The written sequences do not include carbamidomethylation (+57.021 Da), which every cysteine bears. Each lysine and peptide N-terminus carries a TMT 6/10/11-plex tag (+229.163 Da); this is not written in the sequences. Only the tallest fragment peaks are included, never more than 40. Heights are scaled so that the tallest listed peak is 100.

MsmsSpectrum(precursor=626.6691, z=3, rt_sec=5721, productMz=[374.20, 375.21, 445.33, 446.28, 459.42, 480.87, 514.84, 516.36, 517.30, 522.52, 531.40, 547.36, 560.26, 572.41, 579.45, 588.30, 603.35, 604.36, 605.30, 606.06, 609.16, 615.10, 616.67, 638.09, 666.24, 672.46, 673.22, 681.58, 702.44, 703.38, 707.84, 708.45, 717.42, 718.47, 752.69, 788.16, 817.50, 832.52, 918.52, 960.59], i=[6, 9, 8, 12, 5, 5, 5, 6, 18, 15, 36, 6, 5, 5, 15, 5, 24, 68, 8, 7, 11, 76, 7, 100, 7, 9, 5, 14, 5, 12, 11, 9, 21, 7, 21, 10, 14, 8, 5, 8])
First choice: NFILDQTNVSAAAQ(+0.98)R (0.55) or NFILDQTN(+0.98)VSAAAQR (0.40)
Protein match: Heterogeneous nuclear ribonucleoprotein U (HNRNPU, Q00839)
Residues: 576-590
Precursor neutral mass: 1876.985 Da
Ions assigned (first sequence): {"375.21": "y3", "446.28": "y4", "517.30": "y5", "703.38": "y7", "817.50": "y8", "918.52": "y9", "832.52": "b5", "960.59": "b6", "531.40": "b7 2+", "588.30": "b8 2+", "681.58": "b10 2+", "752.69": "b12 2+", "788.16": "b13 2+", "514.84": "y10-H2O 2+", "572.41": "y11-H2O 2+", "522.52": "b7-H2O 2+", "579.45": "b8-H2O 2+", "672.46": "b10-H2O 2+", "604.36": "y6 or b3", "638.09": "y12 2+ or b9 2+"}

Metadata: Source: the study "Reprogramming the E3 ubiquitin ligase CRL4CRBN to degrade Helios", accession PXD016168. Taxonomy: Homo sapiens. Sample details: run type: fraction series; strain: Jurkat; material: cells; health: T-cell acute lymphoblastic leukemia cell line; time: 4 hours; tmt channels: vehicle (DMSO) x3, ALV1 1 µM, ALV2 1 µM; fraction: 11. Enzymatic digestion was performed using trypsin. Mass spectrometer: Orbitrap Fusion Lumos. Fragmentation method: CID. Fragment tolerance: 0.5 m/z.